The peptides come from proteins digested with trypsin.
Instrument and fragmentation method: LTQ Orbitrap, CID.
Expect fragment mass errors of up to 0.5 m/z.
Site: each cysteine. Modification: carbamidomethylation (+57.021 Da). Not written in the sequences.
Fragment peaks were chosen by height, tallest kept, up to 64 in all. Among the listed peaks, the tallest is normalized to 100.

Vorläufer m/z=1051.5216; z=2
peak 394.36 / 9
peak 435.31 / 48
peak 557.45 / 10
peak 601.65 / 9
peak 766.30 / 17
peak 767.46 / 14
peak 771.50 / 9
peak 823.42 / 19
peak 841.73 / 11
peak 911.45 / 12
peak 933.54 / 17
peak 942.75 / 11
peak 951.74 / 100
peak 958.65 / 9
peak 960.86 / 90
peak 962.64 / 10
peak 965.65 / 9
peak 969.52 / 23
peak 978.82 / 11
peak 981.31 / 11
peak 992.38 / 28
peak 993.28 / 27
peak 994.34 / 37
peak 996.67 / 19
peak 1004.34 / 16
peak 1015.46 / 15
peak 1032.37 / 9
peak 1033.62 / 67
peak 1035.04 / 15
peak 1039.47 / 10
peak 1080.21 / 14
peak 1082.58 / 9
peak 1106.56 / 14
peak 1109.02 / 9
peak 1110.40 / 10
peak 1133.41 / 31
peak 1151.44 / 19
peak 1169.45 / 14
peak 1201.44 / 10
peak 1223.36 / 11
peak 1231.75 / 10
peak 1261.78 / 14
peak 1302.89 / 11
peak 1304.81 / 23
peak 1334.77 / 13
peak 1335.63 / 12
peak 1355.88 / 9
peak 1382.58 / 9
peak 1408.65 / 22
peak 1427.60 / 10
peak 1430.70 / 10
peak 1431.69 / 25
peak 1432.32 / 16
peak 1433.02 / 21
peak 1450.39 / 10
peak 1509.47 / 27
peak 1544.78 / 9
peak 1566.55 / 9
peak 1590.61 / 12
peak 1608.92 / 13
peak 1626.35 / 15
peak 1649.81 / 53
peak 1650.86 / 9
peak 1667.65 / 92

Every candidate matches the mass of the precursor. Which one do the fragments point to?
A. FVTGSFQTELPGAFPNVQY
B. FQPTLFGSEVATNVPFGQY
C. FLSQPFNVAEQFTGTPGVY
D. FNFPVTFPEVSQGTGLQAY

C (FLSQPFNVAEQFTGTPGVY).

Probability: 99%
Peak labels: 435.31 -> y4, 933.54 -> b8, 969.52 -> y9, 1004.34 -> b9, 1133.41 -> b10, 1151.44 -> y11-H2O, 1169.45 -> y11, 1382.58 -> y13, 1408.65 -> b12, 1509.47 -> b13, 1566.55 -> b14, 1649.81 -> b15-H2O, 1650.86 -> b15-H2O 13C, 1667.65 -> b15